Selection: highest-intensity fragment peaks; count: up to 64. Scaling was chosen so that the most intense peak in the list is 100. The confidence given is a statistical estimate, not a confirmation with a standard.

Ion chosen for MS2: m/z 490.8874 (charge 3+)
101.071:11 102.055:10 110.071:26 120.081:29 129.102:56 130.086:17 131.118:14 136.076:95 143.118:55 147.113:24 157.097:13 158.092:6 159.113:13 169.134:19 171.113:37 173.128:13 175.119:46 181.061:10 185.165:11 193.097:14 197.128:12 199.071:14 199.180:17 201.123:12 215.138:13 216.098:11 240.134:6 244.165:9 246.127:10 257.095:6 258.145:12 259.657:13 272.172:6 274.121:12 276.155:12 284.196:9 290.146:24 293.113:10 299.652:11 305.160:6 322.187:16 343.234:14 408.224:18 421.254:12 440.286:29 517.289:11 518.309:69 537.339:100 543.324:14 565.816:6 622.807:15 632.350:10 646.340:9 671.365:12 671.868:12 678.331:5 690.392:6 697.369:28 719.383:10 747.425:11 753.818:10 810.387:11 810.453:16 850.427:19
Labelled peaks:
101.071	Imm-Q
102.055	a1
120.081	Imm-F
136.076	Imm-Y
158.092	y1-NH3
175.119	y1
259.657	y4^2
305.160	y2-NH3
322.187	y2
421.254	y3
518.309	y4
632.350	y5
719.383	y6
Likeliest peptide: EDYESQSNPVFR
Estimated probability: 0.99
Modifications: none; Elemental formula: C63H91N17O24; Calculated mass: 1469.6423 Da; Error: -1.3 ppm; Share of listed intensity explained: 28%; Cleavages seen: 6 of 11; From protein: Chloride channel CLIC-like protein 1 (CLCC1, Q96S66); Precursor neutral mass: 1469.640 Da; Stretches of unproven order: E1-Q6
Probable co-eluting peptide: AVLC[Carbamidomethyl]PPPVK (2+, m/z 490.78): y1 147.113, b2 171.113, b3 284.196, y3 343.234, y4 440.286, y5 537.339, y6 697.369, y7 810.453

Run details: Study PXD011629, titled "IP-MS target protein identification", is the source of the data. The sample: material: SDS-PAGE gel band of immunoprecipitate; treatment: immunoprecipitation with monoclonal antibody; extract: antibody pull-down, in-gel digest. Digestion protease: trypsin. Fragment ions were generated by HCD.